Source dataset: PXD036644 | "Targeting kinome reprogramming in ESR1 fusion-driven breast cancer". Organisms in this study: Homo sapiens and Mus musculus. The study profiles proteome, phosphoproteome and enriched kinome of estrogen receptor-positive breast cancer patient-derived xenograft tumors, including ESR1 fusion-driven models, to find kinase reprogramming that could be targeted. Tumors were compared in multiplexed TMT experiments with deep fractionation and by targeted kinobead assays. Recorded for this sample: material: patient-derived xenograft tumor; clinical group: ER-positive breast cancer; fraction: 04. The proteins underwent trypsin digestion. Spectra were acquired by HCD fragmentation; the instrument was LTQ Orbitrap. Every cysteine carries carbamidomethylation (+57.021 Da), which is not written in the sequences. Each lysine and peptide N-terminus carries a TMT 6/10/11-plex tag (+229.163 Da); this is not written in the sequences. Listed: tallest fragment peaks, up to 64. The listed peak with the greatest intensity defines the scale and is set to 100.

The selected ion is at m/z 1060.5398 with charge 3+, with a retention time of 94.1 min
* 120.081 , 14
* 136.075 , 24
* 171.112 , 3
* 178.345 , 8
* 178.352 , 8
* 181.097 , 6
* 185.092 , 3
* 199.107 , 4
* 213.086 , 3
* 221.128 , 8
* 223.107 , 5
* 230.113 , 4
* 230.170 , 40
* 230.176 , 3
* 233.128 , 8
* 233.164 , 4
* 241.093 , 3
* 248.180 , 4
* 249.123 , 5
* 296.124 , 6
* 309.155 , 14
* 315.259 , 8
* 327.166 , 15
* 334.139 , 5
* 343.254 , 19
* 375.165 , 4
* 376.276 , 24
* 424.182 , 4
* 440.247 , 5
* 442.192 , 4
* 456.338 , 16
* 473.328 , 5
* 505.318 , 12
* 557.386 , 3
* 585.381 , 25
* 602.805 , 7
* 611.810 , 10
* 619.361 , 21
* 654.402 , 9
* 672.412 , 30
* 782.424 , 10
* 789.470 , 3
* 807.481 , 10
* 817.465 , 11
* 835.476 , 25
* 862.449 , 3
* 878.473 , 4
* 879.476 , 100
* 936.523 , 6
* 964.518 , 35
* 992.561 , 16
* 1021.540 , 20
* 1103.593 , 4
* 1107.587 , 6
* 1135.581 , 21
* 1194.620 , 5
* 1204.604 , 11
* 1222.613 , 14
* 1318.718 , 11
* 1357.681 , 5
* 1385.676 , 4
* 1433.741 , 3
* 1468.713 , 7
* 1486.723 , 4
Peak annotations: y1 (376.276), y2 (505.318), y3 (619.361), y4 (782.424), y5 (879.476), y5 2+ (440.247), y6 (992.561), y9 (1318.718), y10 (1433.741), b1 (343.254), b2 (456.338), b3 (585.381), b4 (672.412), b5 (835.476), b6 (964.518), b7 (1021.540), b8 (1135.581), b9 (1222.613), b10 (1385.676), b11 (1486.723), y5-NH3 (862.449), y7-NH3 (1103.593), b4-H2O (654.402), b5-H2O (817.465), b9-H2O (1204.604), b11-H2O (1468.713), a1 (315.259), a3 (557.386), a5 (807.481), a6 (936.523), a8 (1107.587), a9 (1194.620), a10 (1357.681), int. PT-CO (171.112), int. PT-H2O (181.097), int. DP-CO (185.092), int. PT (199.107), int. DP (213.086), int. TF-CO (221.128), int. TQ (230.113), int. TF (249.123), int. PTQ-H2O (309.155), int. PTQ (327.166), int. PYN (375.165), int. DPTQ (442.192), imm(F) (120.081), imm(Y) (136.075), cleaved tag (230.170)
Candidates:
1. IIESYEGNSYTFIDPTQLPYNEK	0.99
Modifications: only the fixed ones
Calculated monoisotopic mass: 3178.6116 Da
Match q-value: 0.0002
Residues whose order the peaks leave open: F12-I13, P15-Q17